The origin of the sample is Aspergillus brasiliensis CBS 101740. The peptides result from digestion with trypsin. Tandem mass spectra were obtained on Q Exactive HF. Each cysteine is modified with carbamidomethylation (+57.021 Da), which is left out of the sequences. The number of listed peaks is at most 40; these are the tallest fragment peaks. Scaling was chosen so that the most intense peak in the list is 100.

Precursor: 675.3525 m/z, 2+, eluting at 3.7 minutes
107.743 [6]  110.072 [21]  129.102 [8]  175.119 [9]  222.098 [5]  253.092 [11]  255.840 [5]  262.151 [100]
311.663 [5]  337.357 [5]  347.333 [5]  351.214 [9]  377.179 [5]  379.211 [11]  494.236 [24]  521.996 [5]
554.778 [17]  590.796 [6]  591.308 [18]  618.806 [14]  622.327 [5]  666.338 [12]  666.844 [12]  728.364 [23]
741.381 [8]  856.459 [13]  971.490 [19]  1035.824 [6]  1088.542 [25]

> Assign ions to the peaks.
175.119 (y1 +R) | 262.151 (y2 +S) | 377.179 (y3 +D) | 591.308 (y5 +TL) | 728.364 (y6 +H) | 856.459 (y7 +K) | 971.490 (y8 +D) | 554.778 (y9²⁺ +H) | 618.806 (y11²⁺ +GA) | 379.211 (b4) | 494.236 (b5 +D) | 622.327 (b6 +K) | 311.663 (b6²⁺) | 1088.542 (b10) | 741.381 (b7-H2O) | 351.214 (a4) | 666.338 (precursor-H2O²⁺) | 666.844 (precursor-NH3²⁺) | 253.092 (int HD) | 110.072 (imm(H))

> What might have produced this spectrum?
LGAHDKHTLDSR (confidence 99%)

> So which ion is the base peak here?
m/z 262.151: y2, the last 2 residues (SR), charge 1+.

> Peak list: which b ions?
b4, b5, b6 and b10.

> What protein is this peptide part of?
Nephrocystin 3-like N-terminal domain-containing protein (ASPBRDRAFT_162737, A0A1L9U5M6), residues 1231 to 1242.